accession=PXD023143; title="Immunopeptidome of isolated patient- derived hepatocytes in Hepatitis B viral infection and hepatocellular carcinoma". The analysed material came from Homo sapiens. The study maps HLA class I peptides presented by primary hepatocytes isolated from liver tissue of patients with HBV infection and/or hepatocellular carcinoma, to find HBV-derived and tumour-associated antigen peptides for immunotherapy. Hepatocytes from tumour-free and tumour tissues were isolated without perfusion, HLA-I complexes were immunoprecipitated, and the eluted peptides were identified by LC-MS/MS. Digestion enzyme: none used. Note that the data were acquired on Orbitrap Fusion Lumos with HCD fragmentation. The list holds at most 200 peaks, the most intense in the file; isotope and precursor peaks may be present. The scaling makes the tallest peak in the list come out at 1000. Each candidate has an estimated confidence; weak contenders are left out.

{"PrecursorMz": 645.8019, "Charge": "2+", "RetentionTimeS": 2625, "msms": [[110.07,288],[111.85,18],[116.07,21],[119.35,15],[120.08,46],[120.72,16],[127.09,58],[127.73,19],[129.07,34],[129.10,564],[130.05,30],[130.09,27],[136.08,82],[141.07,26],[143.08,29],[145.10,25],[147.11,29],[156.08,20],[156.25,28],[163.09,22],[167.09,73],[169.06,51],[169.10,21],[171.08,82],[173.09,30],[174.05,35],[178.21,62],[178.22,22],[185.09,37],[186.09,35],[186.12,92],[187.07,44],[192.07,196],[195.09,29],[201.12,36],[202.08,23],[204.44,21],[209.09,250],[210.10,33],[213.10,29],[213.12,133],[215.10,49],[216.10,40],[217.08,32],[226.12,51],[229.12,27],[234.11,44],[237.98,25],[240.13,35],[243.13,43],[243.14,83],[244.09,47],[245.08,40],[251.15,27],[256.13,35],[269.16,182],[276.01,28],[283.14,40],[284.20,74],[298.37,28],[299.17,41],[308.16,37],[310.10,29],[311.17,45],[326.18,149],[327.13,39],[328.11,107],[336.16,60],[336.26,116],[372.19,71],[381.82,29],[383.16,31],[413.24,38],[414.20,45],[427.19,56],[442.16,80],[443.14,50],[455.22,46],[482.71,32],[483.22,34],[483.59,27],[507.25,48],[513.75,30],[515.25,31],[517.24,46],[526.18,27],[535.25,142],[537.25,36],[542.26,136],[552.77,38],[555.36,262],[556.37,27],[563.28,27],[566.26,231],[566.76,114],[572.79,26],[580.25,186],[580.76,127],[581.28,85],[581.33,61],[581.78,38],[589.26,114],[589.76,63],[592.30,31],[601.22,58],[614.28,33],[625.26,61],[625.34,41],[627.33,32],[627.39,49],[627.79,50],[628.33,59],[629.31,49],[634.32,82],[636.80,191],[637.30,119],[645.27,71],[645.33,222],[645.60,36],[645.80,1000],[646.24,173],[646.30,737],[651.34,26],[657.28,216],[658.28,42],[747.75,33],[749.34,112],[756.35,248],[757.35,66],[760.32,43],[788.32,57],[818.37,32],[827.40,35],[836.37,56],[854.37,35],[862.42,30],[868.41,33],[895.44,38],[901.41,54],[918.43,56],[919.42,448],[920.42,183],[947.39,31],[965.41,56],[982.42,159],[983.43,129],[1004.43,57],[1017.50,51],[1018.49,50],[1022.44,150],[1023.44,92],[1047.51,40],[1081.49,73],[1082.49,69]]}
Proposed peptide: [+42.0106]-SGGKYVDSEGHL (confidence 99%)
Chemical formula: C55H83N15O21
Intensity explained: 50%
Backbone bonds with an ion: 11 of 11
Order not fixed by the main ion series: none
Marked peaks: 645.80 -> prec^2, 646.30 -> prec^2 isotope, 919.42 -> y8, 110.07 -> imm(H), 756.35 -> y7, 657.28 -> y6, 636.80 -> prec-H2O^2, 580.25 -> b11^2, 920.42 -> y8 isotope, 269.16 -> y2, 1022.44 -> b10, 326.18 -> y3, 535.25 -> b5, 542.26 -> y5, 580.76 -> b11^2 isotope, 637.30 -> prec-H2O^2 isotope, 749.34 -> b7, 186.12 -> internal GK, 1023.44 -> b10 isotope, 581.28 -> y11^2, 243.14 -> internal GGK, 634.32 -> b6, 136.08 -> imm(Y), 167.09 -> internal GH-CO, 372.19 -> b4, 757.35 -> y7 isotope, 1004.43 -> b10-H2O, 965.41 -> b9, 836.37 -> b8, 901.41 -> y8-H2O, 169.06 -> b2-H2O, 215.10 -> internal VD, 507.25 -> a5, 244.09 -> b3, 517.24 -> b5-H2O, 455.22 -> y4, 187.07 -> b2, 658.28 -> y6 isotope, 216.10 -> a3, 1047.51 -> y9, 581.78 -> y11^2 isotope, 552.77 -> y10^2, 483.22 -> b9^2, 818.37 -> b8-H2O, 217.08 -> internal SE, 515.25 -> y9-H2O^2, 130.05 -> b1, 195.09 -> internal GH, 251.15 -> y2-H2O